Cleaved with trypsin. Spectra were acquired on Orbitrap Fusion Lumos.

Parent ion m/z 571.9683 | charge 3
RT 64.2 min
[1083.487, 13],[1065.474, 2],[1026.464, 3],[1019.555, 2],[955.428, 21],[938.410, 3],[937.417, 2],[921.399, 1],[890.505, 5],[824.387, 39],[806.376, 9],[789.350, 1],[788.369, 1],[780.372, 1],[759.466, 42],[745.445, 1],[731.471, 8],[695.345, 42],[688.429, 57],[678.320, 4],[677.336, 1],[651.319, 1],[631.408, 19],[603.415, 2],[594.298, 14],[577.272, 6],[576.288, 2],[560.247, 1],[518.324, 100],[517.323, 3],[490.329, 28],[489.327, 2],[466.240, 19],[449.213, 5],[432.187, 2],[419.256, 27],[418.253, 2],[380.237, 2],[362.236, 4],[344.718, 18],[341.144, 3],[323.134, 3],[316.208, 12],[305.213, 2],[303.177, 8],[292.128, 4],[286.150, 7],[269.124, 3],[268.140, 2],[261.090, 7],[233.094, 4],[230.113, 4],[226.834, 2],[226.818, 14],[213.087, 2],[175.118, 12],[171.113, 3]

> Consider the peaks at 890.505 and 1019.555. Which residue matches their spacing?
Observed difference: 129.050. Matching residue: glutamate (E). Residue mass: 129.043.

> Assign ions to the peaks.
internal LG 171.113, y1 175.118, internal TQ 230.113, internal ME-CO 233.094, internal ME 261.090, y2-NH3 286.150, internal QY 292.128, y2 303.177, cleaved tag 305.213, b1 362.236, b2 419.256, y3-NH3 449.213, y3 466.240, a3 490.329, b3 518.324, y4-H2O 576.288, y4-NH3 577.272, y4 594.298, a4 603.415, b4 631.408, y5-H2O 677.336, y5-NH3 678.320, b5 688.429, y5 695.345, a6 731.471, b6 759.466, y6-H2O 806.376, y6 824.387, b7 890.505, y7-H2O 937.417, y7-NH3 938.410, y7 955.428, b8 1019.555, y8 1026.464, y9-H2O 1065.474, y9 1083.487

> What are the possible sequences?
(+304.21)-GGVLGAMETQYQR - 99%

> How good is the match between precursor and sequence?
The error is -0.6 ppm, given a calculated m/z of 571.9686.